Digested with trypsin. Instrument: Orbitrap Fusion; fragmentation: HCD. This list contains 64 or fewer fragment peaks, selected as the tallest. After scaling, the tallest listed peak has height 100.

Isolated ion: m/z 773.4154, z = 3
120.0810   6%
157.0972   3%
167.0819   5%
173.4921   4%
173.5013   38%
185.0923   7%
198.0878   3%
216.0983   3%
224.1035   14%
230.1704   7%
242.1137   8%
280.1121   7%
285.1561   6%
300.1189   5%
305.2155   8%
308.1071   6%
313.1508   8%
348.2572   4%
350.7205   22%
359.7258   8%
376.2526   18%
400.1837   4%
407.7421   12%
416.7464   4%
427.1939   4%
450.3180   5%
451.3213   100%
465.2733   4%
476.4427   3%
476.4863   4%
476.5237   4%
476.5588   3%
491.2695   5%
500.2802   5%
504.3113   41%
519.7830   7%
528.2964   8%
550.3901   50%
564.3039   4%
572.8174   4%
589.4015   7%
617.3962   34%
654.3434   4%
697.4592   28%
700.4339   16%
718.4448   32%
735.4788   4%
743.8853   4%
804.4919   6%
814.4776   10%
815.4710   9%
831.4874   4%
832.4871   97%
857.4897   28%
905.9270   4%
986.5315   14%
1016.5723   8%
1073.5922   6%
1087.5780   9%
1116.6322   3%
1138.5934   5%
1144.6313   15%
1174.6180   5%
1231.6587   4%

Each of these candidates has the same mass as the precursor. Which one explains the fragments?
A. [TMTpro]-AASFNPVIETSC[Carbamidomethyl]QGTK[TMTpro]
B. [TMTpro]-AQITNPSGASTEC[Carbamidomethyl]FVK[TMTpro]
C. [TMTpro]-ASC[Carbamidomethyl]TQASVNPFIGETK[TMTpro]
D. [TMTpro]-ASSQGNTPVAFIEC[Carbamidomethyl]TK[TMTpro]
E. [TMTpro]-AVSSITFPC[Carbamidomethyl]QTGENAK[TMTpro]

B; [TMTpro]-AQITNPSGASTEC[Carbamidomethyl]FVK[TMTpro].

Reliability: 99%
Fragment assignments: 451.3213: y1 | 832.4871: b5 | 550.3901: y2 | 504.3113: b2 | 617.3962: b3 | 718.4448: b4 | 697.4592: y3 | 857.4897: y4 | 376.2526: b1 | 700.4339: b4-H2O | 1144.6313: b9 | 224.1035: internal PSG-H2O | 986.5315: y5 | 814.4776: b5-H2O | 1087.5780: y6 | 313.1508: internal TNP | 1016.5723: b7 | 305.2155: tag ion | 242.1137: internal PSG | 280.1121: internal C[Carbamidomethyl]F-CO | 185.0923: internal PS | 589.4015: a3 | 804.4919: a5 | 1073.5922: b8 | 120.0810: imm. F | 308.1071: internal C[Carbamidomethyl]F | 167.0819: internal PS-H2O | 1174.6180: y7 | 400.1837: internal TNPS | 743.8853: y11++ | 348.2572: a1 | 1231.6587: b10 | 198.0878: internal TN-H2O | 216.0983: internal TN | 157.0972: internal PS-CO | 1116.6322: a9